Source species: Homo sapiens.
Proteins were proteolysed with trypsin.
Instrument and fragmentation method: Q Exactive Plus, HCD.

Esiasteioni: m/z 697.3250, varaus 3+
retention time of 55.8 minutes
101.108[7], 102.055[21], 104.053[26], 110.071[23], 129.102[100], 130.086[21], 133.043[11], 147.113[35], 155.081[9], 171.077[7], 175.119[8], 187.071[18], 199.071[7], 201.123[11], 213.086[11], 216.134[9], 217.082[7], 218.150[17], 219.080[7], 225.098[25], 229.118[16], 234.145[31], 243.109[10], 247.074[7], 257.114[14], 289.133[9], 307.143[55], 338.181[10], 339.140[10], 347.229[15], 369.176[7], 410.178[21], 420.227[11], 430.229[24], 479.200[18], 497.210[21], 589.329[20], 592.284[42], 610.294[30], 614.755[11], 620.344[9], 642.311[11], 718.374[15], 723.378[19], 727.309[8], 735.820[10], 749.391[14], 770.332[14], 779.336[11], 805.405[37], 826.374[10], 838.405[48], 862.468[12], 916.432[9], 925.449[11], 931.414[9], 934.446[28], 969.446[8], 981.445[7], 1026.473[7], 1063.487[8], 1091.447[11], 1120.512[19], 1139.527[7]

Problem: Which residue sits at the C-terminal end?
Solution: Lysine, written K.

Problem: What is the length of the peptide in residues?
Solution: The peptide has 18 residues.

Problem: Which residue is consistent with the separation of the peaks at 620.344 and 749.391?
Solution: The observed gap, 129.047, agrees with the residue mass of glutamate (E), 129.043.

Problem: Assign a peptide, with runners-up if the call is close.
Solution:
- KTSDANETEDHLESLIC[Carbamidomethyl]K: 90%

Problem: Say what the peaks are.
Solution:
m/z 101.11: a1
m/z 102.06: E immonium
m/z 110.07: H immonium
m/z 129.10: y1-H2O
m/z 130.09: y1-NH3
m/z 133.04: C(cam) immonium
m/z 147.11: y1
m/z 289.13: y2-H2O
m/z 307.14: y2
m/z 420.23: y3
m/z 614.76: b11++
m/z 620.34: y5
m/z 727.31: b13-NH3++
m/z 735.82: b13++
m/z 749.39: y6
m/z 770.33: b14-H2O++
m/z 779.34: b14++
m/z 862.47: y7
m/z 981.45: y17++
m/z 1091.45: b10
Further peaks fit a co-eluting peptide: SHNASIIDMGEESENQLSK/3 at m/z 696.99, with b2 225.10, y2 234.15, b3 339.14, y3 347.23, b4 410.18, b5 497.21, y5 589.33, b6 610.29, y6 718.37, b7 723.38, y7 805.41, b8 838.41, y8 934.45, b9 969.45, b10 1026.47, y9 1063.49, y10 1120.51